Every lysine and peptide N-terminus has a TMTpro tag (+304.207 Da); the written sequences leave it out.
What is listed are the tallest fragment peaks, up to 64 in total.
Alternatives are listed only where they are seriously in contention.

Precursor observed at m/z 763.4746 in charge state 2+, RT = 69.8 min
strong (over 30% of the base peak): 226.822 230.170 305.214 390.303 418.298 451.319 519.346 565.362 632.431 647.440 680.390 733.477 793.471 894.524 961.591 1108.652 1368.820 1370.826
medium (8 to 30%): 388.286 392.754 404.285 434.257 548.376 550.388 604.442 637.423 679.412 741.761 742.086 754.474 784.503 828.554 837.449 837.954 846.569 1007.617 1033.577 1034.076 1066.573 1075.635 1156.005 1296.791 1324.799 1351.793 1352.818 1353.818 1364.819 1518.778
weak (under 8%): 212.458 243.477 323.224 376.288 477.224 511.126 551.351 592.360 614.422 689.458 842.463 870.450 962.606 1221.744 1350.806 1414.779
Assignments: 451.319 -> y1, 565.362 -> y2, 680.390 -> y3, 793.471 -> y4, 894.524 -> y5, 1108.652 -> y7, 418.298 -> b1, 519.346 -> b2, 632.431 -> b3, 733.477 -> b4, 846.569 -> b5, 961.591 -> b6, 1075.635 -> b7, 614.422 -> b3-H2O, 828.554 -> b5-H2O, 390.303 -> a1, 754.474 -> parent-H2O^2, 305.214 -> whole tag
Plausible peptides:
* ITLTIDNK	99%
Modified residues: only the fixed ones
Chemical formula: C56[13C]14H122N12[15N]4O20
Theoretical neutral mass: 1524.9372 Da
Error: -1.7 ppm
Bond coverage: 7 of 7
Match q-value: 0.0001
Precursor neutral mass: 1524.935 Da
Stretches of unproven order: none

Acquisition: Digestion of the proteins employed trypsin. Note that the instrument was Orbitrap Fusion Lumos.